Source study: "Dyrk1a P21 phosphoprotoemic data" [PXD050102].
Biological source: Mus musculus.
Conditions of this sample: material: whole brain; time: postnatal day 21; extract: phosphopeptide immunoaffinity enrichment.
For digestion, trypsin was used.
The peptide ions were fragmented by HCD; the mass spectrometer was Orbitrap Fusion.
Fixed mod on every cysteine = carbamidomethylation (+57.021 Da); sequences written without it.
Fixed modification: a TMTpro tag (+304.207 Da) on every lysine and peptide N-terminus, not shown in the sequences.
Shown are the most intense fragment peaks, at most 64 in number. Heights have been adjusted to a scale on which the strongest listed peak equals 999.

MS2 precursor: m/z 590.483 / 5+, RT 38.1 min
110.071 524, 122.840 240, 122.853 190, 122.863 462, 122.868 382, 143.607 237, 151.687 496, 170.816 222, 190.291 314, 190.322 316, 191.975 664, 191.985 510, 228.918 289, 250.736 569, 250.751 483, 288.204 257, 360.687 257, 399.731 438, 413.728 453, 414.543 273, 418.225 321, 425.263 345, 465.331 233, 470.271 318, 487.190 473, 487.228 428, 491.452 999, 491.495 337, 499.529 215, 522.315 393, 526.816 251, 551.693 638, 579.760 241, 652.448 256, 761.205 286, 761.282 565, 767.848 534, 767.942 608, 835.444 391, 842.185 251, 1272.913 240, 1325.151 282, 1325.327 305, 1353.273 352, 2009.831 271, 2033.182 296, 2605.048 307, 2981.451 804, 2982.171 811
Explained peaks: {"y2": 288.20, "y3": 425.26, "y4": 522.32, "y7": 835.44, "y7^2": 418.23, "b4^2": 413.73, "b5^2": 470.27, "b6^2": 526.82, "imm(H)": 110.07}
Possible identities:
* QQQHLLQS[Phospho]PVS[Phospho]HHEPESPHLR [fairly high]
Monoisotopic mass: 2947.3816 Da
Intensity explained: 17%
Cleavages seen: 7 of 20
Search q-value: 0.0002
From protein: Brefeldin A-inhibited guanine nucleotide-exchange protein 1 (Arfgef1, G3X9K3)
Position in protein: 227-247
Protein's organism: Mus musculus